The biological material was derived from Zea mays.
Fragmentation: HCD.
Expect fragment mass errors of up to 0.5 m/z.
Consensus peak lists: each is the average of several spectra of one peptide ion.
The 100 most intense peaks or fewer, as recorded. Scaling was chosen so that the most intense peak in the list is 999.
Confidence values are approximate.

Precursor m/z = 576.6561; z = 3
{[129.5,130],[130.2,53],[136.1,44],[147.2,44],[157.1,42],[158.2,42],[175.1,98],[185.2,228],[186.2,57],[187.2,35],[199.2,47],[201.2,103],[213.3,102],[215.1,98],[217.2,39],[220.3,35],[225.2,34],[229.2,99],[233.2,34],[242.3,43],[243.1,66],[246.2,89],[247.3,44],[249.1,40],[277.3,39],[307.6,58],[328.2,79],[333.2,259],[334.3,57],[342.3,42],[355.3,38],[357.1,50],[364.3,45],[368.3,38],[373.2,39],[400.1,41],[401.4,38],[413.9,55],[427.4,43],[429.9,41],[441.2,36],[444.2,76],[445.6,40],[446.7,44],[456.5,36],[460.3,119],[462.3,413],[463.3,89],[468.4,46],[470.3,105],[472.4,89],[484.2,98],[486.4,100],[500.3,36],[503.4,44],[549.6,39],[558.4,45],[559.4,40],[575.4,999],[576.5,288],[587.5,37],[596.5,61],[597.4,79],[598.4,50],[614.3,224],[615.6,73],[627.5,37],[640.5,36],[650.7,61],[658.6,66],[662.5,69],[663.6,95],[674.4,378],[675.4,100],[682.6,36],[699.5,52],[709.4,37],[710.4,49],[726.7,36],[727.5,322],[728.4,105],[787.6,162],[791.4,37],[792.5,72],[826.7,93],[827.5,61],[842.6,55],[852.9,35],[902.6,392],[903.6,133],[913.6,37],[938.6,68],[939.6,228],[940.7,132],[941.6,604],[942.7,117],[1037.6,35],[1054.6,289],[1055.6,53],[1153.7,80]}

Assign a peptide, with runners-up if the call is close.
KEDLQLVDLVLESAR
ID confidence: almost certain

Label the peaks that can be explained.
157.1,y1-H2O
175.1,y1
229.2,y2-NH3
246.2,y2
333.2,y3
364.3,b6++
373.2,b3
413.9,b7++
462.3,y4
463.3,y4 isotope
468.4,b4-H2O
486.4,b4
597.4,b5-NH3
614.3,b5
674.4,y6
675.4,y6 isotope
699.5,a6
709.4,b6-H2O
710.4,b6-NH3
727.5,b6
728.4,b6 isotope
787.6,y7
902.6,y8
903.6,y8 isotope
941.6,b8
942.7,b8 isotope
1037.6,b9-NH3
1054.6,b9
1055.6,b9 isotope
1153.7,b10